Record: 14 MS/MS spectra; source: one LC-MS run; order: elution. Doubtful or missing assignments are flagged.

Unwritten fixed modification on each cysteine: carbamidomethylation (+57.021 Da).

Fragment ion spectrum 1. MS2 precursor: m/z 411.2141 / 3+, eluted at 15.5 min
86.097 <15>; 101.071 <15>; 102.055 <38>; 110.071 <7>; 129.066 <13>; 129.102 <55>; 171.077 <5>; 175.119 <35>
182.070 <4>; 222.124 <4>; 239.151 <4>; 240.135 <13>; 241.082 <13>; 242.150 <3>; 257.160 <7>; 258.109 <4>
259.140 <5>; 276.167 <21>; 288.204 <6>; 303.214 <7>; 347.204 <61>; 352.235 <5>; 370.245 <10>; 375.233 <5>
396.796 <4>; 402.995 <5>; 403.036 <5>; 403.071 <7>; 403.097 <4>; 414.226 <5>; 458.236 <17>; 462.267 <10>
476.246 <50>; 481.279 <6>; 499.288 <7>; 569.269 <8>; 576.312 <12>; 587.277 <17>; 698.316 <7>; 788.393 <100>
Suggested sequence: KQIEEQEATR
Confidence: confident, 99%
Modified residues: none
Formula: C50H86N16O20
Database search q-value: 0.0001
Observed mass: 1230.620 Da
Peaks accounted for:
175.119 y1
276.167 y2
347.204 y3
476.246 y4
257.160 b2
370.245 b3
499.288 b4
259.140 y2-NH3
458.236 y4-H2O
587.277 y5-NH3
239.151 b2-H2O
240.135 b2-NH3
352.235 b3-H2O
481.279 b4-H2O
242.150 internal-QI
258.109 internal-EQ
86.097 Imm-L/I
101.071 Imm-Q
102.055 Imm-E

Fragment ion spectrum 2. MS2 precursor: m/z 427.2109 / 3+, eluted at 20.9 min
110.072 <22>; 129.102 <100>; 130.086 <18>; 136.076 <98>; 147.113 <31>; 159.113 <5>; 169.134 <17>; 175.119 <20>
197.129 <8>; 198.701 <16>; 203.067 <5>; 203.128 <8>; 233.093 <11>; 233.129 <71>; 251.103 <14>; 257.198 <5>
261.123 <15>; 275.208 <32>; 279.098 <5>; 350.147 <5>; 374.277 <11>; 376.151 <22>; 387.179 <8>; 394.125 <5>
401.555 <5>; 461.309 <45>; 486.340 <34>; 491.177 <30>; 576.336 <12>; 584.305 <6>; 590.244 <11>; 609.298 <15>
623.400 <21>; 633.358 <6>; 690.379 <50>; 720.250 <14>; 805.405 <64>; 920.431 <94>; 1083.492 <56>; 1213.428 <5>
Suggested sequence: VPYDDGGDSVKK
Confidence: confident, 99%
Modified residues: none
Formula: C55H86N14O21
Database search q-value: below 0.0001
Protein: Titin (A0A5K4F423)
Location: 2998-3009
Observed mass: 1278.611 Da
Peaks accounted for:
147.113 y1
275.208 y2
374.277 y3
461.309 y4
576.336 y5
633.358 y6
690.379 y7
805.405 y8
920.431 y9
1083.492 y10
197.129 b2
590.244 b5
129.102 y1-H2O
130.086 y1-NH3
257.198 y2-H2O
169.134 a2
203.067 internal-DS
233.129 internal-PY-CO
251.103 internal-YD-CO
261.123 internal-PY
279.098 internal-YD
376.151 internal-PYD
394.125 internal-YDD
491.177 internal-PYDD
136.076 Imm-Y

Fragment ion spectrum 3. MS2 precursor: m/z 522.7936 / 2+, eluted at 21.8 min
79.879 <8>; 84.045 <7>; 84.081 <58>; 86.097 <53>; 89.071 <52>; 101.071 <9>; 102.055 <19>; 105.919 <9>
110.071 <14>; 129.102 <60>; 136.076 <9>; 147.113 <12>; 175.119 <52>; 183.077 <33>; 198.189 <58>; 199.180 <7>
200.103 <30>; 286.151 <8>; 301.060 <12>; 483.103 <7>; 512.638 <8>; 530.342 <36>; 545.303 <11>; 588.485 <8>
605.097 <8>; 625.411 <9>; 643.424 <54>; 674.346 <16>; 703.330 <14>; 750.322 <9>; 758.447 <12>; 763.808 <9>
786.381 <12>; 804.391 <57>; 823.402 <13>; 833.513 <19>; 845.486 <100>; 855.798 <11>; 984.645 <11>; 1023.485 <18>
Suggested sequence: AQSDLLNKR
Confidence: confident, 99%
Modified residues: none
Formula: C43H77N15O15
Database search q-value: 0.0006
Protein: t-SNARE coiled-coil homology domain-containing protein (A0A5K4FAV0)
Location: 54-62
Observed mass: 1043.573 Da
Peaks accounted for:
175.119 y1
530.342 y4
643.424 y5
758.447 y6
845.486 y7
200.103 b2
183.077 b2-NH3
84.045 Imm-Q-NH3
84.081 Imm-K-NH3
86.097 Imm-L/I
101.071 Imm-Q

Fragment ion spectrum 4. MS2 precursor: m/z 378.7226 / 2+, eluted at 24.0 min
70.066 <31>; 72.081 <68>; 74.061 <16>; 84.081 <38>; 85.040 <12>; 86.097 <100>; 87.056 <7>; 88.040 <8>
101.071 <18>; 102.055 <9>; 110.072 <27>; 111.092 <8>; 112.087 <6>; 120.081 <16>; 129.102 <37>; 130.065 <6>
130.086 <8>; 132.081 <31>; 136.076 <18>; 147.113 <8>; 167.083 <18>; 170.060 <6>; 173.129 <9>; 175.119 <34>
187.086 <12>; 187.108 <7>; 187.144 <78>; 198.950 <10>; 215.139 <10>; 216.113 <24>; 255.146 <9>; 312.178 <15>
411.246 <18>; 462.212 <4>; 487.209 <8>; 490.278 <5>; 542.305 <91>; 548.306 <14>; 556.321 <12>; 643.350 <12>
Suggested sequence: TLGVNPR
Confidence: likely, 65%
Observed mass: 755.431 Da
Peaks accounted for:
175.119 y1
542.305 y5
215.139 b2
255.146 y2-NH3
74.061 a1
187.144 a2
70.066 Imm-P
72.081 Imm-V
86.097 Imm-L/I
87.056 Imm-N
112.087 Imm-R-NH3

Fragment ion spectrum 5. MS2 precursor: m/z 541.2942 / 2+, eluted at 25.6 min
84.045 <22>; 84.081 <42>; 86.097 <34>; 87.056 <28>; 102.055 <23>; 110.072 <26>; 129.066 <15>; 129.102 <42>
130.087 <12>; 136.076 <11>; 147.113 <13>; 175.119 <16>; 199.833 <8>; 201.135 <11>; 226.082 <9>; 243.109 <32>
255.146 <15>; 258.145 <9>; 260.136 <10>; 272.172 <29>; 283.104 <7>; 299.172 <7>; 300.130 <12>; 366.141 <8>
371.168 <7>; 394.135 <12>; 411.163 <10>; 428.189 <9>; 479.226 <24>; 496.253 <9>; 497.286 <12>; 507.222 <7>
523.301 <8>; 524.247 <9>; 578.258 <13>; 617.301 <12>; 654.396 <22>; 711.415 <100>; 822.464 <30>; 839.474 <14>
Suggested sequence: AGNQGIPATPR
Confidence: confident, 99%
Modified residues: none
Formula: C45H76N16O15
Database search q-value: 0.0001
Protein: Glycogen debranching enzyme (A0A3Q0KC14)
Location: 1379-1389
Observed mass: 1080.574 Da
Peaks accounted for:
175.119 y1
272.172 y2
654.396 y6
711.415 y7
839.474 y8
129.066 b2
243.109 b3
371.168 b4
428.189 b5
255.146 y2-NH3
523.301 y5-H2O
226.082 b3-NH3
411.163 b5-NH3
524.247 b6-NH3
299.172 internal-QGI
300.130 internal-GNQ
84.045 Imm-Q-NH3
86.097 Imm-L/I
87.056 Imm-N

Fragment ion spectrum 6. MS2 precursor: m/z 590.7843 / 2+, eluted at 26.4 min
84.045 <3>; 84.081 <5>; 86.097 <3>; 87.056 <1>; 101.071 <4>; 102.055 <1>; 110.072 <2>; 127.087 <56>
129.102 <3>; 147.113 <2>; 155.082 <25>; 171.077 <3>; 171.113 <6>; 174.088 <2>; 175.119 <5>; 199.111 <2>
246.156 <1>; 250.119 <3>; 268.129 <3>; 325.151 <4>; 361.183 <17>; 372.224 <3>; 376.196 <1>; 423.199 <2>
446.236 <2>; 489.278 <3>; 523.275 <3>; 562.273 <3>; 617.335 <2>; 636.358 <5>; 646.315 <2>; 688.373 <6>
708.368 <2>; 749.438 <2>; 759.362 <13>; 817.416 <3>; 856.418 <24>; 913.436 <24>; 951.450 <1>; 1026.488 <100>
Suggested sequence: QTQDYVAEAR
Confidence: probable, 90%
Modified residues: none
Formula: C49H77N15O19
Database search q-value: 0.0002
Observed mass: 1179.554 Da
Peaks accounted for:
175.119 y1
246.156 y2
446.236 y4
708.368 y6
951.450 y8
101.071 a1
84.045 Imm-E-H2O
102.055 Imm-E
Another precursor seems to contribute: KQAALEANQEAQLNSR/3 at m/z 590.98, with y3 376.196, y4 489.278, y5 617.335, y6 688.373, y7 817.416

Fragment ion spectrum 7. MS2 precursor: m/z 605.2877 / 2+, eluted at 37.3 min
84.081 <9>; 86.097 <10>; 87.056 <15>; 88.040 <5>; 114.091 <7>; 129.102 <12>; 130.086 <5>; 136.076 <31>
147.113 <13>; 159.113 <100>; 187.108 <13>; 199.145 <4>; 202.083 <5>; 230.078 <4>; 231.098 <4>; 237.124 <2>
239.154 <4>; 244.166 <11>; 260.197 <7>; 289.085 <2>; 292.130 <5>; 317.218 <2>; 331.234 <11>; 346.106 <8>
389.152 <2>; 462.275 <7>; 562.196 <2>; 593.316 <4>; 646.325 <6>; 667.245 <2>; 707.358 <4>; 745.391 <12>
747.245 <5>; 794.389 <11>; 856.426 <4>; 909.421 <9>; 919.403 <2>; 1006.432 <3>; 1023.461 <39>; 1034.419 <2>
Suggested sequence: SVNDSNMMALK
Confidence: probable, 90%
Modified residues: none
Formula: C48H84N14O18S2
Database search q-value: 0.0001
Protein: Putative endophilin B1 (A0A3Q0KS21)
Location: 217-227
Observed mass: 1208.561 Da
Peaks accounted for:
147.113 y1
260.197 y2
331.234 y3
462.275 y4
593.316 y5
707.358 y6
794.389 y7
909.421 y8
1023.461 y9
187.108 b2
129.102 y1-H2O
130.086 y1-NH3
1006.432 y9-NH3
159.113 a2
202.083 internal-SN
230.078 internal-ND
84.081 Imm-K-NH3
86.097 Imm-L/I
87.056 Imm-N
88.040 Imm-D

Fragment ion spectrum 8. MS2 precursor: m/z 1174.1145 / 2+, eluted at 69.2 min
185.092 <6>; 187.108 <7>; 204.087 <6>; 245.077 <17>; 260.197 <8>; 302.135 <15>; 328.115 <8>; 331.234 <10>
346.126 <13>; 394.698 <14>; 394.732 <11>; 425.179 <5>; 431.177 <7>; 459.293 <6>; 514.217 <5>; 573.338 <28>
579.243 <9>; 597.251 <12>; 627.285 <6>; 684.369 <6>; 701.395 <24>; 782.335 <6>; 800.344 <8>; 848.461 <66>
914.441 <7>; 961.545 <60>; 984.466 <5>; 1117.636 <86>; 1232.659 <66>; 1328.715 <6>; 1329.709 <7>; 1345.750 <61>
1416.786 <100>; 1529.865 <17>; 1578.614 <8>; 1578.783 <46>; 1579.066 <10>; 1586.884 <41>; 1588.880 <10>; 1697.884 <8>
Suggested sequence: SVDETTQGLALDGVLFQNQALK
Confidence: confident, 99%
Modified residues: none
Formula: C102H167N27O36
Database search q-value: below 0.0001
Observed mass: 2346.214 Da
Peaks accounted for:
260.197 y2
331.234 y3
459.293 y4
573.338 y5
701.395 y6
848.461 y7
961.545 y8
1117.636 y10
1232.659 y11
1345.750 y12
1416.786 y13
1529.865 y14
1586.884 y15
187.108 b2
302.135 b3
431.177 b4
684.369 y6-NH3
1328.715 y12-NH3
514.217 b5-H2O
800.344 b8-H2O
984.466 b10-H2O
245.077 internal-DE
328.115 internal-DET-H2O
346.126 internal-DET
1329.709 y12-NH3 isotope

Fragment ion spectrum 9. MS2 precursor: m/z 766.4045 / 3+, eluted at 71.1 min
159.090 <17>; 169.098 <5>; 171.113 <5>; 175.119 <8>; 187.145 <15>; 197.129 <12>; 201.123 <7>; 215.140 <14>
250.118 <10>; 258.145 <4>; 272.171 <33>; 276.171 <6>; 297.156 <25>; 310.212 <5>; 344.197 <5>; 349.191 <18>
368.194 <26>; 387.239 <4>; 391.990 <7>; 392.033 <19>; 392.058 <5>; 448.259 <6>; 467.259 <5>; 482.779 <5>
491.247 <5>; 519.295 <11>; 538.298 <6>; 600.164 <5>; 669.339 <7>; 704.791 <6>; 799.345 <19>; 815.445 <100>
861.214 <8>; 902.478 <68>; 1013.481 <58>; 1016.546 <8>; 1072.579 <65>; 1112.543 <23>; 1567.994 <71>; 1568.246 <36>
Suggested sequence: ITFKTFCDVLGLSPAQAVAMK
Confidence: probable, 90%
Modified residues: only the fixed ones
Formula: C104H169N25O29S2
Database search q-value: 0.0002
Protein: Sm 20.8 (Sm 20.8, P91804)
Location: 53-73
Observed mass: 2296.192 Da
Peaks accounted for:
349.191 y3
448.259 y4
519.295 y5
815.445 y8
902.478 y9
1072.579 y11
215.140 b2
1013.481 b8
1112.543 b9
197.129 b2-H2O
344.197 b3-H2O
187.145 a2
169.098 internal-PA
171.113 internal-LG
201.123 internal-LS
258.145 internal-GLS
276.171 internal-FK
297.156 internal-PAQ
368.194 internal-PAQA
467.259 internal-PAQAV
538.298 internal-PAQAVA

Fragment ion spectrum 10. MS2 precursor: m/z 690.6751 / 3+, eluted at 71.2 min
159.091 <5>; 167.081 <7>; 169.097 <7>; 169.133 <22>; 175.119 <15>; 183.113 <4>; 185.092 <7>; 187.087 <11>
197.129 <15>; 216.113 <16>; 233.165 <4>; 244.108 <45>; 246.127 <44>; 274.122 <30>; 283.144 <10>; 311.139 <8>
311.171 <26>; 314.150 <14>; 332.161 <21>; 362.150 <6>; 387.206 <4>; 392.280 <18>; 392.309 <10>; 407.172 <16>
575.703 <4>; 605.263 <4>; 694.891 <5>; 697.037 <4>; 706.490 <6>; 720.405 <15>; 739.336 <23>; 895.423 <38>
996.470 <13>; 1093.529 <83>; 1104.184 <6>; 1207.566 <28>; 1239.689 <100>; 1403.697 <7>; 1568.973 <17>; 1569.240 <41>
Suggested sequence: GWYFIPVNPTGVNSSFER
Confidence: confident, 99%
Modified residues: none
Formula: C97H136N24O27
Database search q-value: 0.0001
Protein: NADH dehydrogenase [ubiquinone] 1 beta subcomplex subunit 5, mitochondrial (G4LYK7)
Location: 175-192
Observed mass: 2069.003 Da
Peaks accounted for:
175.119 y1
739.336 y6
895.423 y8
996.470 y9
1093.529 y10
1207.566 y11
1403.697 y13
244.108 b2
407.172 b3
216.113 a2
311.171 internal-PVN
159.091 Imm-W

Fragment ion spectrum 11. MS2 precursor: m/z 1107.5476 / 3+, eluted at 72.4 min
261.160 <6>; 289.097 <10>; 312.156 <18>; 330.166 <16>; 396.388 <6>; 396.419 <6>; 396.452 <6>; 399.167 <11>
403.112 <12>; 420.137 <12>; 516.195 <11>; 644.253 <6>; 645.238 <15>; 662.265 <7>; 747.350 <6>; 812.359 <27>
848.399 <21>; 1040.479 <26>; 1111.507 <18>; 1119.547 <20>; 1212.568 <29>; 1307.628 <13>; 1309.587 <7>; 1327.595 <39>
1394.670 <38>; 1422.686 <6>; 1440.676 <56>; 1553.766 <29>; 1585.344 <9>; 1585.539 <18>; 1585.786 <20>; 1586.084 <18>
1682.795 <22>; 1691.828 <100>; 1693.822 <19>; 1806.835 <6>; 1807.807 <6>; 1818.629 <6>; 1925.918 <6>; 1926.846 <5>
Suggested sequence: ESLVFLEPWDQGIDPTVSSTGTITSNSFHR
Confidence: probable, 90%
Modified residues: none
Formula: C147H222N38O50
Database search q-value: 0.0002
Protein: Putative multiple pdz domain protein (A0A3Q0KQL5)
Location: 346-375
Observed mass: 3319.621 Da
Peaks accounted for:
747.350 y6
848.399 y7
1119.547 y10
1307.628 y12
1394.670 y13
1691.828 y16
1806.835 y17
330.166 b3
312.156 b3-H2O
1327.595 b11-NH3
399.167 internal-PWD

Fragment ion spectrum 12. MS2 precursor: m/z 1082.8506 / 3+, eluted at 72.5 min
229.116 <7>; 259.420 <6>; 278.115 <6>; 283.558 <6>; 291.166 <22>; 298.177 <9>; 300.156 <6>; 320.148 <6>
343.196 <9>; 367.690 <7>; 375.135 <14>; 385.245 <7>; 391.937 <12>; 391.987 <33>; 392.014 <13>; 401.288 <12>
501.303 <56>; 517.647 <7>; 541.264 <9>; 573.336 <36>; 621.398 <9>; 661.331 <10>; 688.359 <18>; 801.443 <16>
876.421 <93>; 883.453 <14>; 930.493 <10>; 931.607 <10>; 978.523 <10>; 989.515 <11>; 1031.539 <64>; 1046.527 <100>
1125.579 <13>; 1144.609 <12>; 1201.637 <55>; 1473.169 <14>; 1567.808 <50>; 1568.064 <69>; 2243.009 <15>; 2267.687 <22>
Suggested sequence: AIGTPESNIIECVDIDECAIGISQCPIGSK
Confidence: probable, 90%
Modified residues: only the fixed ones
Formula: C135H224N36O50S3
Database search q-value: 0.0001
Protein: Hemicentin-1 (A0A5K4FDL1)
Location: 3945-3974
Observed mass: 3245.530 Da
Peaks accounted for:
291.166 y3
501.303 y5
661.331 y6
876.421 y8
989.515 y9
1046.527 y10
343.196 b4
883.453 b9
1125.579 b11
978.523 b10-H2O
375.135 internal-CVD
541.264 internal-PESNI
Another precursor seems to contribute: TTPIILSTYNQDGSIEEGQGITEIDGDILR/3 at m/z 1083.54, with b3 300.156, y3 401.288, y5 573.336, y6 688.359, y7 801.443, y8 930.493, y9 1031.539, y11 1201.637

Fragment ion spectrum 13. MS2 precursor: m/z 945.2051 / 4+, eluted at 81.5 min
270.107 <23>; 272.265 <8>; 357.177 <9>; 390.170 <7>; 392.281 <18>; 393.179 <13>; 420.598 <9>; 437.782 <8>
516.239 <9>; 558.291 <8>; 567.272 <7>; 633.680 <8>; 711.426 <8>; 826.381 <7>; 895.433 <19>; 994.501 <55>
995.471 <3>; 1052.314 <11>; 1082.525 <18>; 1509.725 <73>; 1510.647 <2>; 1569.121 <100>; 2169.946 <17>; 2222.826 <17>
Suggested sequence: DLGCTHILATNACGSLQEDLVPGDFVVLNQFMDK
Confidence: possible, 60%
Observed mass: 3776.791 Da
Peaks accounted for:
393.179 y3
895.433 y7
994.501 y8
1509.725 y13
1082.525 b10
270.107 internal-PGD

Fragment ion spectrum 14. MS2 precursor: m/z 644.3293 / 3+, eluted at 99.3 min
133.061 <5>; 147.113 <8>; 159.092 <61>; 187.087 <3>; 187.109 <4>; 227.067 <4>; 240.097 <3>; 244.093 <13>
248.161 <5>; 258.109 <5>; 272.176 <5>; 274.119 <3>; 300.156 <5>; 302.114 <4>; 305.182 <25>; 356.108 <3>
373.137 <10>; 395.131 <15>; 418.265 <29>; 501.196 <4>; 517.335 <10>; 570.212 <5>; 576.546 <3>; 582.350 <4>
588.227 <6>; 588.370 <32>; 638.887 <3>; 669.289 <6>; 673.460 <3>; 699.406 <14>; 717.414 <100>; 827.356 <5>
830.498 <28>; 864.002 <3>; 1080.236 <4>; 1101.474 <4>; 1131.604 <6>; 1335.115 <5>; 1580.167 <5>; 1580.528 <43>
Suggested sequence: DQEQSVLDWIEAVLGTK
Confidence: confident, 99%
Modified residues: none
Formula: C85H135N21O30
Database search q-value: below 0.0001
Observed mass: 1929.966 Da
Peaks accounted for:
147.113 y1
248.161 y2
305.182 y3
418.265 y4
517.335 y5
588.370 y6
717.414 y7
830.498 y8
1131.604 y10
244.093 b2
373.137 b3
501.196 b4
588.227 b5
1101.474 b9
699.406 y7-H2O
227.067 b2-NH3
356.108 b3-NH3
570.212 b5-H2O
669.289 b6-H2O
187.109 internal-SV
240.097 internal-QE-H2O
258.109 internal-QE
274.119 internal-DW-CO
300.156 internal-EAV
302.114 internal-DW
159.092 Imm-W

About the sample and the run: The sample analysed here came from Schistosoma mansoni. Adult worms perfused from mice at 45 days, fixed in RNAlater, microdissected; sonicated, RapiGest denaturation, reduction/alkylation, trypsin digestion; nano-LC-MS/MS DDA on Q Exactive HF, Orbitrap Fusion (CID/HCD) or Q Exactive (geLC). The sample: material: esophageal fragment; time: adult, 45 days after mouse infection. Digested with trypsin.